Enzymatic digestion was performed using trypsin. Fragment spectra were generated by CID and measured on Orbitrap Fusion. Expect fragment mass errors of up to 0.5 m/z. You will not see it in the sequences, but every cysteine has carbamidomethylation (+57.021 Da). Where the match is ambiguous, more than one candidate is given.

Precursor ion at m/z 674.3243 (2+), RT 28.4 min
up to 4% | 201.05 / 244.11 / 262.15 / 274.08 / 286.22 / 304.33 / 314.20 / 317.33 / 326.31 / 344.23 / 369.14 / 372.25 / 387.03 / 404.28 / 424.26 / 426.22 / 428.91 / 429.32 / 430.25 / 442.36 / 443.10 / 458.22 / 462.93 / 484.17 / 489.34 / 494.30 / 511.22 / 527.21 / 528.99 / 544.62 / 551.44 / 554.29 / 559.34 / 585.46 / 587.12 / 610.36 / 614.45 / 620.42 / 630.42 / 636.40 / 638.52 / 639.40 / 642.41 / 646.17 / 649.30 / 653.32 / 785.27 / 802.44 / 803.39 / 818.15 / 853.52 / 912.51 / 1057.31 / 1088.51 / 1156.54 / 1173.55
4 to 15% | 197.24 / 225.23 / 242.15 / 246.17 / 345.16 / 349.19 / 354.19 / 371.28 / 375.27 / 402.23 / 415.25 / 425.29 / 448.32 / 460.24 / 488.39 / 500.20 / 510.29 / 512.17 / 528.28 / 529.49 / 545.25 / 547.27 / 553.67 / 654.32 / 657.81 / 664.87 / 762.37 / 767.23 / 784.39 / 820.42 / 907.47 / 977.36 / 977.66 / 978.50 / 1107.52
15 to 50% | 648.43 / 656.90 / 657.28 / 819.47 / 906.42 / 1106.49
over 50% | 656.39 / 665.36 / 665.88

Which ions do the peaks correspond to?
y3 345.16, y4 460.24, y5 547.27, y6 648.43, y7 762.37, y8 819.47, y9 906.42, y11 1106.49, b2 242.15, b3 371.28, b12 1173.55, y6-H2O 630.42, y8-NH3 802.44, y11-H2O 1088.51, b2-NH3 225.23, b3-NH3 354.19, b4-H2O 424.26, b4-NH3 425.29, b5-NH3 512.17, b8-NH3 784.39, b12-NH3 1156.54, precursor-H2O^2 665.36, b4-NH3 iso1 426.22, y6 iso1 649.30, b8-NH3 iso1 785.27, y8 iso1 820.42, y9 iso1 907.47, y11 iso1 1107.52

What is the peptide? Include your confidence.
1. QLEASGNTSDAVR: 99%

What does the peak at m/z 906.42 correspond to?
m/z 906.42 is identified as y9, representing the last 9 residues (SGNTSDAVR), charge 1+.

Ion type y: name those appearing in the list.
y3, y4, y5, y6, y7, y8, y9 and y11.

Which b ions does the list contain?
b2, b3 and b12.